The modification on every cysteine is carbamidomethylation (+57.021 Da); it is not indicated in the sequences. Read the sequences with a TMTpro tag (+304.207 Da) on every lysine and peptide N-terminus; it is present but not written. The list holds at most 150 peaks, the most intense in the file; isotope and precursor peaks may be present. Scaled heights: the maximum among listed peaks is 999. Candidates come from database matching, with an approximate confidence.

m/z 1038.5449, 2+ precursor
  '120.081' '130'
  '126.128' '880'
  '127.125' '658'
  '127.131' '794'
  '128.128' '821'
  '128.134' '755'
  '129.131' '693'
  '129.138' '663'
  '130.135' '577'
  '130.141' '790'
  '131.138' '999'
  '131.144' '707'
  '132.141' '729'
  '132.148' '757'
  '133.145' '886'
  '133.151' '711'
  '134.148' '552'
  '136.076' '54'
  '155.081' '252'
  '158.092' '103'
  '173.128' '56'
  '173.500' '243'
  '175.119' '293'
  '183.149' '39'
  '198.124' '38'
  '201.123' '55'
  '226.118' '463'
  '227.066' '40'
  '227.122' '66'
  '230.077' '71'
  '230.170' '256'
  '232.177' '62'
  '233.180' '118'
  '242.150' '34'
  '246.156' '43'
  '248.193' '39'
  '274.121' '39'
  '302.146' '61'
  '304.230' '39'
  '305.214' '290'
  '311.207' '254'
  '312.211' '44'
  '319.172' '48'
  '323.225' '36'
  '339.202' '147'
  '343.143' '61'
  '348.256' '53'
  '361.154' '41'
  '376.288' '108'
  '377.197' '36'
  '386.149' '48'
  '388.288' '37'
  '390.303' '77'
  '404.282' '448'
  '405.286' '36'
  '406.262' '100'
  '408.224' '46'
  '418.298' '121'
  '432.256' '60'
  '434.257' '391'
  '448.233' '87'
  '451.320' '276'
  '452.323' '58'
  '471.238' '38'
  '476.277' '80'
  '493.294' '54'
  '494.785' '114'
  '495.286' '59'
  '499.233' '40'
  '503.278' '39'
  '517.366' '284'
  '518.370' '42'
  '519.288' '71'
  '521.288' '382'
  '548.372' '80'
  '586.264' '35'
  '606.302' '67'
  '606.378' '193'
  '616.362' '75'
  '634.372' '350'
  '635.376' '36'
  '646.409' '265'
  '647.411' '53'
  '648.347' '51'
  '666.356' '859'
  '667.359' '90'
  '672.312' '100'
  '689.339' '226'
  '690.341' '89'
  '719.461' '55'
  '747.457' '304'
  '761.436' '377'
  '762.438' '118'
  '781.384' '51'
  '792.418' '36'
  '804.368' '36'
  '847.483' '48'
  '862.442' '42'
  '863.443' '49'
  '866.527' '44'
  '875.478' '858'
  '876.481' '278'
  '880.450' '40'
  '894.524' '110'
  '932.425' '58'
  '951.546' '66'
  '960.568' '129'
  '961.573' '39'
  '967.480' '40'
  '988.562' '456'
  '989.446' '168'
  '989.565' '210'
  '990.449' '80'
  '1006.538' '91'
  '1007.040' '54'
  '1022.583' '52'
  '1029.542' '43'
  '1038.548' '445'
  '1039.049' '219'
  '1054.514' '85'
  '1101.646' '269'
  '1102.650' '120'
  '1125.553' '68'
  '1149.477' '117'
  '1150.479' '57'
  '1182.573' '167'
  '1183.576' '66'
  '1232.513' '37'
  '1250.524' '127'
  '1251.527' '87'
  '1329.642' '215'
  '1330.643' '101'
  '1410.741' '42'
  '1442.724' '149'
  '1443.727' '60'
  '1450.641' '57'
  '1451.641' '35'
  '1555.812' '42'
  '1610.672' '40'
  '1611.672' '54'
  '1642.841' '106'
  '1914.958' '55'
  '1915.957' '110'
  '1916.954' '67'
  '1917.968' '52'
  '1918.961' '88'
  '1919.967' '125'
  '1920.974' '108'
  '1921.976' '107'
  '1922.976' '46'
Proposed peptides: {"ESIIFGASSVDFSLSGR": "99%"}
Elemental formula: C86[13C]7H147N21[15N]2O30; Mass error: -5.2 ppm; Share of listed intensity explained: 64%; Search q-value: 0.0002; Source protein: Guanine nucleotide-binding protein subunit beta-5 (Gnb5, P62882); Location: 280-296; Neutral mass: 2075.075 Da
Fragment ions: immonium F (120.081), reporter ion (126.128), reporter ion (127.125), reporter ion (127.131), reporter ion (128.128), reporter ion (128.134), reporter ion (129.131), reporter ion (129.138), reporter ion (130.135), reporter ion (130.141), reporter ion (131.138), reporter ion (131.144), reporter ion (132.141), reporter ion (132.148), reporter ion (133.145), reporter ion (133.151), reporter ion (134.148), y1-NH3 (158.092), y1 (175.119), y3-NH3 (302.146), tag ion (305.214), y3 (319.172), a1 (406.262), y4 (432.256), b1 (434.257), a2 (493.294), b2-H2O (503.278), y5 (519.288), b2 (521.288), a3 (606.378), b3-H2O (616.362), b3 (634.372), b3 iso1 (635.376), y6-H2O (648.347), y6 (666.356), y6 iso1 (667.359), a4 (719.461), b4 (747.457), y7 (781.384), y8-H2O (862.442), a5 (866.527), y8 (880.450), b5 (894.524), b6 (951.546), y9 (967.480), b7 (1022.583), precursor-H2O²⁺ (1029.542), precursor²⁺ (1038.548), precursor²⁺ iso1 (1039.049), y10 (1054.514), y11 (1125.553), y12 (1182.573), y12 iso1 (1183.576), y13 (1329.642), y13 iso1 (1330.643), b11 (1410.741), y14 (1442.724), y14 iso1 (1443.727), y15 (1555.812), y16 (1642.841)

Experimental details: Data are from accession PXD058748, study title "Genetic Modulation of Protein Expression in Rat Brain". Sample organism: Rattus norvegicus. Sample details: material: whole brain. Digest: trypsin. Fragment spectra were generated by HCD and measured on Orbitrap Fusion.